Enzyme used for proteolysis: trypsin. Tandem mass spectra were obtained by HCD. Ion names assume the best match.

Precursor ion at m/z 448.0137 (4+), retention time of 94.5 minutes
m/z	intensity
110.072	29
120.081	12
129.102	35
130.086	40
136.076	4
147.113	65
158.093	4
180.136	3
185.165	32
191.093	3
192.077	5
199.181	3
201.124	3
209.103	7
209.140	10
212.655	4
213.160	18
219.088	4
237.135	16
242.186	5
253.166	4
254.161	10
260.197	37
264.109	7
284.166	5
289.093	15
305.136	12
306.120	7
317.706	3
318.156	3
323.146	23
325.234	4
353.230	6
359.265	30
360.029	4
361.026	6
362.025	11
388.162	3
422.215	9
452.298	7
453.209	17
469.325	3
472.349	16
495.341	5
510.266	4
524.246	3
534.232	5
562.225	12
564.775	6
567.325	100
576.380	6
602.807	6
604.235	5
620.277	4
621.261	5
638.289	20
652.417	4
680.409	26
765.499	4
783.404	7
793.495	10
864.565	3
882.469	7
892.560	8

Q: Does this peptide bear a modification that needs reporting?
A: No.

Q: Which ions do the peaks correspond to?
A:
110.072  immonium H
129.102  y(1)-H2O
130.086  y(1)-NH3
147.113  y(1)
158.093  a(2)
180.136  y(3)++
242.186  y(2)-H2O
260.197  y(2)
305.136  b(3)-H2O
306.120  b(3)-NH3
323.146  b(3)
353.230  PRV internal
359.265  y(3)
422.215  b(4)
452.298  PRVV internal
453.209  HVTD internal
472.349  y(4)
567.325  PRVVD internal
576.380  y(10)++
602.807  b(11)++
620.277  b(6)-H2O
621.261  b(6)-NH3
638.289  b(6)
680.409  PRVVDL internal

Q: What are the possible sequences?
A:
  NAHVTDPRVVDLLVIK (confidence 99%)

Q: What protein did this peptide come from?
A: NADH dehydrogenase [ubiquinone] 1 alpha subcomplex subunit 6 (Ndufa6, Q9CQZ5), residues 73 to 88.

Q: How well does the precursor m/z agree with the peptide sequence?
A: Against the calculated m/z of 448.0137, the error is 0.0 ppm.

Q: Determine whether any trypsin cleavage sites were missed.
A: Yes: after R8 (1 in all).

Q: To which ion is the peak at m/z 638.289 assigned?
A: Ion: b(6). m/z: 638.289. Corresponds to the first 6 residues (NAHVTD), charge 1+.